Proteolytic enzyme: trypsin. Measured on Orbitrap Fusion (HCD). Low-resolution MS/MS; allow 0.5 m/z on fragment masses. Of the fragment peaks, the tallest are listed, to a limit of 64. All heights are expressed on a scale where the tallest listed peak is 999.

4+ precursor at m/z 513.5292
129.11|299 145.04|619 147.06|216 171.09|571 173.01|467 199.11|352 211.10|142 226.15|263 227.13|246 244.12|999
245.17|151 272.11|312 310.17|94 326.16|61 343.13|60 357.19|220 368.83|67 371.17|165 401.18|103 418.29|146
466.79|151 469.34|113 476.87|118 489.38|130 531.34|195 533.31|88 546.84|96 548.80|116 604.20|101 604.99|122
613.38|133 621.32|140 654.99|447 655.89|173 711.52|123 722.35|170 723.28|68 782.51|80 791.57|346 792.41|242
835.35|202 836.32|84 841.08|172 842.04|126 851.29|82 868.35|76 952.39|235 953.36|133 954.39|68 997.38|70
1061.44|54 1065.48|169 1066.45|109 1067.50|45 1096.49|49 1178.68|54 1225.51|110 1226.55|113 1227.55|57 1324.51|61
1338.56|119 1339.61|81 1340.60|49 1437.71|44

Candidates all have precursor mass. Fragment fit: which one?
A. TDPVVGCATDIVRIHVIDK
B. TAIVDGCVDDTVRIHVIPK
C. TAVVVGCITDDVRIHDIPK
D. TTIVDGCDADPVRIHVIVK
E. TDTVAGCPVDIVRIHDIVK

Answer: C
Looking at matched b and y ions, we get 5 for A, 5 for B, 16 for C, 6 for D and 5 for E.

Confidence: 0.99
What each peak is: 129.11 = y1-18, 145.04 = a2, 147.06 = y1, 173.01 = b2, 226.15 = y2-18, 244.12 = y2, 272.11 = b3, 343.13 = a4, 357.19 = y3, 371.17 = b4, 489.38 = y8^2, 546.84 = y9^2, 604.20 = y10^2, 654.99 = y11^2, 711.52 = y12^2, 722.35 = y6, 723.28 = y6 iso1, 782.51 = y14-18^2, 791.57 = y14^2, 841.08 = y15^2